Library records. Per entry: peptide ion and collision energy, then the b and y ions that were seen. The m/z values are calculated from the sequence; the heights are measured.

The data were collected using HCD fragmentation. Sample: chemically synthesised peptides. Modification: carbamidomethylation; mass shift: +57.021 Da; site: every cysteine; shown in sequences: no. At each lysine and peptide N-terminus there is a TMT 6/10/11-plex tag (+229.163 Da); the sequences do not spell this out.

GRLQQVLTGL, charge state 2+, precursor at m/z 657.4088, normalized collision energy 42
132.102	16	y1
189.123	26	y2
287.192	2	b1
290.171	11	y3
406.751	100	b5^2
443.293	9	b2
456.285	71	b6^2
512.827	37	b7^2
556.377	11	b3
563.351	10	b8^2
591.861	7	b9^2
684.435	10	b4
812.494	19	b5
911.562	13	b6
1024.646	4	b7

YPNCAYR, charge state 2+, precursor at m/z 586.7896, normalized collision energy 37
175.119	66	y1
338.182	5	y2
390.677	5	y6^2
393.234	57	b1
409.219	5	y3
569.250	7	y4
604.329	20	b3
683.293	5	y5
764.360	25	b4
780.346	100	y6
835.397	30	b5
998.460	16	b6

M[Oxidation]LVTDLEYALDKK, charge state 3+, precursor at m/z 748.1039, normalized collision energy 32
367.270	100	y2^2
376.276	13	y1
377.206	11	b1
424.784	7	y3^2
481.326	12	y4^2
490.290	6	b2
516.845	9	y5^2
589.358	10	b3
598.376	27	y6^2
662.897	4	y7^2
690.406	6	b4
719.440	56	y8^2
776.953	11	y9^2
805.433	17	b5
827.477	20	y10^2
848.561	11	y3
877.011	14	y11^2
918.517	5	b6
933.553	21	y12^2
961.645	9	y4
1032.682	7	y5
1047.559	12	b7
1195.745	4	y6
1210.623	2	b8
1281.660	3	b9
1324.788	2	y7
1437.872	2	y8
1509.771	9	b11
1866.099	1	y12

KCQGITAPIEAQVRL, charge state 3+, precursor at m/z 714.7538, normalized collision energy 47
132.102	2	y1
288.203	16	y2
294.218	18	b1^2
374.233	26	b2^2
387.271	10	y3
438.262	63	b3^2
466.773	100	b4^2
515.330	7	y4
523.315	37	b5^2
573.839	48	b6^2
586.367	32	y5
587.428	13	b1
609.357	39	b7^2
657.884	5	b8^2
698.401	2	y13^2
714.426	3	b9^2
715.410	21	y6
778.417	5	y14^2
778.947	1	b10^2
828.494	8	y7
875.517	6	b3
925.547	15	y8
932.539	11	b4
996.584	5	y9
1045.623	5	b5
1097.631	8	y10
1146.671	3	b6
1217.708	2	b7
1267.737	2	y12

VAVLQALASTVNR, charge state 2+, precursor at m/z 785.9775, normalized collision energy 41
175.119	38	y1
289.162	8	y2
329.239	69	b1
388.230	8	y3
400.276	100	b2
489.278	6	y4
499.344	74	b3
576.310	9	y5
612.428	38	b4
647.347	13	y6
740.487	38	b5
760.431	12	y7
811.524	48	b6
831.468	21	y8
924.608	13	b7
959.527	23	y9
995.645	8	b8
1072.611	32	y10
1082.677	3	b9
1171.679	18	y11
1242.716	42	y12